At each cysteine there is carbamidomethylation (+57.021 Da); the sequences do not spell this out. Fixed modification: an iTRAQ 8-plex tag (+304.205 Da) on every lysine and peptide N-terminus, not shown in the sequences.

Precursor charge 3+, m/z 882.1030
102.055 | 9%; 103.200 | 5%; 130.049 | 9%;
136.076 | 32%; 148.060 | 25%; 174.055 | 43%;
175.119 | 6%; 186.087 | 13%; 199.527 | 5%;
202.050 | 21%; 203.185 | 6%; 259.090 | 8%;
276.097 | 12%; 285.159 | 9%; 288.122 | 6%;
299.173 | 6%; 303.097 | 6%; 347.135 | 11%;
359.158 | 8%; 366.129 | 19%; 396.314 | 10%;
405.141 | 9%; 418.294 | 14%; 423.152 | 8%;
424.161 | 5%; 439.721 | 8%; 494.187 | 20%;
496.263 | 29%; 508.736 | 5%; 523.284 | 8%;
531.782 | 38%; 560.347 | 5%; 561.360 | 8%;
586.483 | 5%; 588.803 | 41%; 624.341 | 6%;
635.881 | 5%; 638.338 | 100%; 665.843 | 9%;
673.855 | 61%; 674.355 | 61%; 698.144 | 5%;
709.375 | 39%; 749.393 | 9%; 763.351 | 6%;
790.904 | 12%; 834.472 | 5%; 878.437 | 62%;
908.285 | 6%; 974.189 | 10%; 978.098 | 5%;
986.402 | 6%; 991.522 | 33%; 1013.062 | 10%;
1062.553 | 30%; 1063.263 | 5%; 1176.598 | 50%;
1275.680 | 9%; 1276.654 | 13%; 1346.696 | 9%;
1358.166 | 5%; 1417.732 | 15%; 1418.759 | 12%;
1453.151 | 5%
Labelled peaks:
102.055 Imm-E
130.049 y(1)-18
136.076 Imm-Y
148.060 y(1)
347.135 int(AGW[Dioxidation])
366.129 y(2)
405.141 y(3)-18
418.294 b(1)
423.152 y(3)
494.187 y(4)
749.393 b(4)
878.437 b(5)
991.522 b(6)
1062.553 b(7)
1176.598 b(8)
1275.680 b(9)
1346.696 b(10)
1417.732 b(11)
Candidate: LSDEEIANVAAYVLASAEAGW[Dioxidation]E (probable)
Error: +0.5 ppm; Share of listed intensity explained: 35%

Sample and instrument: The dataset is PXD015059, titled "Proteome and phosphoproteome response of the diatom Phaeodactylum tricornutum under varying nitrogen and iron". Sampled organism(s): Phaeodactylum tricornutum. Conditions of this sample: material: cells. Cleavage enzyme: trypsin. Measurements were performed with LTQ Orbitrap Velos as the instrument.